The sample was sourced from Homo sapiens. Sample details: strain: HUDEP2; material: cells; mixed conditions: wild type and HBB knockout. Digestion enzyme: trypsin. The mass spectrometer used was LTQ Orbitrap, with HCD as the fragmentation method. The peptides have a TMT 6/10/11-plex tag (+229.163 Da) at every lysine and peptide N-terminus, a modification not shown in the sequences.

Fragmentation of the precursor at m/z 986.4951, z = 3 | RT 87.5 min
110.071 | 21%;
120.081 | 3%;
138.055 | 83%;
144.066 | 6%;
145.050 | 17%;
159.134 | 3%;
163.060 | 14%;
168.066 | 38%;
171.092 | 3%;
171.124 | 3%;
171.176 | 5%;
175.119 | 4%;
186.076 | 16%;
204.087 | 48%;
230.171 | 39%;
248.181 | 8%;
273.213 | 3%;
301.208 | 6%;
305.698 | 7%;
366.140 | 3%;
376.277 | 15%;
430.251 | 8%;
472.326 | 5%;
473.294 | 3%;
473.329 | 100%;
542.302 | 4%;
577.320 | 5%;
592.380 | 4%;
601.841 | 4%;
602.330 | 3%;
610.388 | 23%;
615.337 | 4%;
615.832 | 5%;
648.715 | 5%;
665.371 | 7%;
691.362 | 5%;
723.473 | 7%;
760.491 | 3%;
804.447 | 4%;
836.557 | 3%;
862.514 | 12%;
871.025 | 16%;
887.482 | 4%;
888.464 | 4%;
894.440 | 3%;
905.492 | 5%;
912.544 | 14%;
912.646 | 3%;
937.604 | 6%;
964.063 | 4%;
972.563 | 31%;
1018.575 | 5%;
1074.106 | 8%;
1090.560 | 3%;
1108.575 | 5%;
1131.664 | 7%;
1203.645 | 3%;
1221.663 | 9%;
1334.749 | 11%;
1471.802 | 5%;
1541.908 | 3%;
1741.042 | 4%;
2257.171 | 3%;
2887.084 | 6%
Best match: AEFN(+1216.42)ITLIHPK, probability 90%
Modifications: an N-glycan of composition HexNAc2Hex5 on N4
Bonds covered: 10 of 10
From protein: Aminopeptidase N (ANPEP, P15144)
Residues: 231-241
Organism: Homo sapiens
Precursor neutral mass: 2956.463 Da
Ion assignments:
- immonium H, 110.071
- immonium F, 120.081
- oxonium HexNAc fragment, 138.055
- oxonium HexNAc fragment, 144.066
- oxonium HexNAc-2H2O, 168.066
- oxonium HexNAc-H2O, 186.076
- oxonium HexNAc, 204.087
- whole tag, 230.171
- a1, 273.213
- b1, 301.208
- y3^2, 305.698
- oxonium HexHexNAc, 366.140
- y1, 376.277
- b2, 430.251
- y2, 473.329
- b3, 577.320
- y3-18, 592.380
- y3, 610.388
- Y1^3, 648.715
- b4, 691.362
- y4, 723.473
- b5, 804.447
- y5, 836.557
- Y0^2, 871.025
- b6-18, 887.482
- b6-17, 888.464
- b6, 905.492
- y6, 937.604
- Y1^2, 972.563
- b7, 1018.575
- Y2^2, 1074.106
- b8, 1131.664
- Y0, 1741.042